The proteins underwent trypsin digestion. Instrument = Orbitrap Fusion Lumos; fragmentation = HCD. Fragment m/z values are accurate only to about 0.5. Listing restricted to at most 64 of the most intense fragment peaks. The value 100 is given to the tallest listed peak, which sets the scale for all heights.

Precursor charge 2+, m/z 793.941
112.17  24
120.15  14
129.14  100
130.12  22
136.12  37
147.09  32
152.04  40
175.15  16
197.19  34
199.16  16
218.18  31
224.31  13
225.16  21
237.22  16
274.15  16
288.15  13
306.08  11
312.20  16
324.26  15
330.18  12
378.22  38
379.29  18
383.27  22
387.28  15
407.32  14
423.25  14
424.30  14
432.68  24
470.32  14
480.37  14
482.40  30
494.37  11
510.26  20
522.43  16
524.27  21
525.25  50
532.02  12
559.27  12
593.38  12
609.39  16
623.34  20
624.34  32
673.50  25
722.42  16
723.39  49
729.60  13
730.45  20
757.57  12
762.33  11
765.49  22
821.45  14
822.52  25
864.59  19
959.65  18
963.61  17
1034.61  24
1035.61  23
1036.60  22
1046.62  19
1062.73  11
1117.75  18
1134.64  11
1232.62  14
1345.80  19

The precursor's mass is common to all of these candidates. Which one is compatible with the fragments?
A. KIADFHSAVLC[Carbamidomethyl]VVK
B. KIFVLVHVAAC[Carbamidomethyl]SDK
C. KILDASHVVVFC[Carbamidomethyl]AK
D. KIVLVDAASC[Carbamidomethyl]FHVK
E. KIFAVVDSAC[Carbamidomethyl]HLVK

KILDASHVVVFC[Carbamidomethyl]AK, candidate C.

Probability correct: 0.99
Peak annotations: immonium F (120.15), y1-H2O (129.14), y1 (147.09), y2 (218.18), b2-NH3 (225.16), y3 (378.22), b7(2+) (383.27), b4 (470.32), y8(2+) (480.37), b5-NH3 or y9(2+) (524.27), y4 (525.25), b10(2+) (532.02), y10(2+) (559.27), y5 (624.34), y12(2+) (673.50), y6 (723.39), b7 (765.49), y7 (822.52), b8 (864.59), y8 (959.65), b9 (963.61), y9 (1046.62), b10 (1062.73), y10 (1117.75), y11 (1232.62), y12 (1345.80)